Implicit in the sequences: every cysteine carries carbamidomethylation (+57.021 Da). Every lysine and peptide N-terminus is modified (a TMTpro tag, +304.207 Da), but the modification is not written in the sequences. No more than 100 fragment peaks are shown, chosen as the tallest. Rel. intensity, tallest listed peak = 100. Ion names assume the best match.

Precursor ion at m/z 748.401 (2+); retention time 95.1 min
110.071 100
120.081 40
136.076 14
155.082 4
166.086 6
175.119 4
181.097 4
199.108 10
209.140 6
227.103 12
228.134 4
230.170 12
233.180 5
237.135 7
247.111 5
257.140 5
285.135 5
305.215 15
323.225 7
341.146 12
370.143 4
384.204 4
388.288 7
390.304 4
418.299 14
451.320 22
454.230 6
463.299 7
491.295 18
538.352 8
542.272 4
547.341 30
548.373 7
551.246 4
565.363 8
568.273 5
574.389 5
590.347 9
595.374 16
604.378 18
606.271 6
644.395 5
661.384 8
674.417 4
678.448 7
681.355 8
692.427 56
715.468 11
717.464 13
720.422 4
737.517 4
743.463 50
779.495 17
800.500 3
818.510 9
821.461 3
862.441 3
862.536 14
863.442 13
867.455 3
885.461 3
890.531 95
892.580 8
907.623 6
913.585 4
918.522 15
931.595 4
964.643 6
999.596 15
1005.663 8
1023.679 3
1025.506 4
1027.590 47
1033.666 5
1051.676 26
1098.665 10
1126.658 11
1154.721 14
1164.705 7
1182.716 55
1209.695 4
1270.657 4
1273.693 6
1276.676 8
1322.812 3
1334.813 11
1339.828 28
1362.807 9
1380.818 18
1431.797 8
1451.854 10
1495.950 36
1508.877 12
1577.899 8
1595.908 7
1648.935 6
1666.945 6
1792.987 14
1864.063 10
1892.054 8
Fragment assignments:
| m/z | ion |
|---|---|
| 166.086 | y1 +F |
| 370.143 | y3 +M[Oxidation]G |
| 606.271 | y5 +HV |
| 418.299 | b1 +I |
| 547.341 | b2 +E |
| 644.395 | b3 +P |
| 743.463 | b4 +V |
| 890.531 | b5 +F |
| 1027.590 | b6 +H |
| 1126.658 | b7 +V |
| 1273.693 | b8 +M[Oxidation] |
| 542.272 | y5-CH4SO |
| 885.461 | y8-CH4SO |
| 1209.695 | b8-CH4SO |
| 390.304 | a1 |
| 715.468 | a4 |
| 862.536 | a5 |
| 999.596 | a6 |
| 1098.665 | a7 |
| 384.204 | VFH internal |
| 110.071 | imm. H |
| 120.081 | imm. F |
| 305.215 | whole tag |
Candidates, best first:
- IEPVFHVM[Oxidation]GF (99%)
Formula: C65[13C]7H107N13[15N]2O17S | Calculated monoisotopic mass: 1494.7866 Da | Share of listed intensity explained: 39% | Cleavages seen: 9 of 9 | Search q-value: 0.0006 | Species: Rattus norvegicus | Precursor neutral mass: 1494.787 Da | Specificity: one end was not made by the enzyme | Order taken from the database: none

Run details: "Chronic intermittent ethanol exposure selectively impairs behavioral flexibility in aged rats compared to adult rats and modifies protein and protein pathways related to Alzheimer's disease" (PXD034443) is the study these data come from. Organism of origin: Rattus norvegicus. Sample conditions: material: hippocampus; time: young adult (8 weeks old at start); tmt mix: ethanol gavage and water gavage rats; fraction: 6. Protein digestion was performed with trypsin. Measurements were performed with Q Exactive HF as the instrument.